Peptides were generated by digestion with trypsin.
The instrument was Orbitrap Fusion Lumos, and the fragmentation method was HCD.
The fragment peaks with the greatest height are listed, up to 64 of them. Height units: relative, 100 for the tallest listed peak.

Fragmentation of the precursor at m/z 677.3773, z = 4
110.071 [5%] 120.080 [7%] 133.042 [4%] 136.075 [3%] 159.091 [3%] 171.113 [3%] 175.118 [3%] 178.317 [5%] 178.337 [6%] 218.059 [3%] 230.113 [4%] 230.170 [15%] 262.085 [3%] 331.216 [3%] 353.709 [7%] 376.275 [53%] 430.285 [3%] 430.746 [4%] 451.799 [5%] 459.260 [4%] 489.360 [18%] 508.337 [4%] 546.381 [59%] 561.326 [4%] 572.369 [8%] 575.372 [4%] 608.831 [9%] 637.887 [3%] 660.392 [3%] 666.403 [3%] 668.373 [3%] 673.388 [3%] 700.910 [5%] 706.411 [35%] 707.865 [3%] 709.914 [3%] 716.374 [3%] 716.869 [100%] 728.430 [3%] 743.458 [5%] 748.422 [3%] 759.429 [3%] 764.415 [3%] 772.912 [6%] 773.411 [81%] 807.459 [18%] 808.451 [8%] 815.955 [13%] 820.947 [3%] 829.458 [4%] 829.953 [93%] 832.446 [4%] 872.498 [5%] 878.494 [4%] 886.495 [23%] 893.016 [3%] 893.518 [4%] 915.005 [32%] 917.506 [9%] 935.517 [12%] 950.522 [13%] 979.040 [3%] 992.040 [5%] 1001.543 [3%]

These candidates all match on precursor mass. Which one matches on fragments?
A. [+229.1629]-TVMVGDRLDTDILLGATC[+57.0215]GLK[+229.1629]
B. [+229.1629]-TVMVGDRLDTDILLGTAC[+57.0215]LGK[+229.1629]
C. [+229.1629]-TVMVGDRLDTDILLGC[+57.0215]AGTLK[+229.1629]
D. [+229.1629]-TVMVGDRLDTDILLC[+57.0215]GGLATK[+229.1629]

The answer is A.

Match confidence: 0.99
Explained peaks: 376.275 -> y1; 489.360 -> y2; 546.381 -> y3; 706.411 -> y4; 353.709 -> y4²⁺; 807.459 -> y5; 878.494 -> y6; 935.517 -> y7; 637.887 -> y10²⁺; 331.216 -> b1; 430.285 -> b2; 561.326 -> b3; 660.392 -> b4; 832.446 -> b6; 608.831 -> b9²⁺; 716.869 -> b11²⁺; 773.411 -> b12²⁺; 829.953 -> b13²⁺; 886.495 -> b14²⁺; 915.005 -> b15²⁺; 950.522 -> b16²⁺; 430.746 -> y6-H2O²⁺; 917.506 -> y7-H2O; 459.260 -> y7-H2O²⁺; 707.865 -> b11-H2O²⁺; 820.947 -> b13-H2O²⁺; 992.040 -> b17-H2O²⁺; 171.113 -> LG internal; 218.059 -> C[+57.0215]G internal; 230.113 -> GAT internal; 262.085 -> TC[+57.0215] internal; 133.042 -> C(cam) immonium; 230.170 -> cleaved tag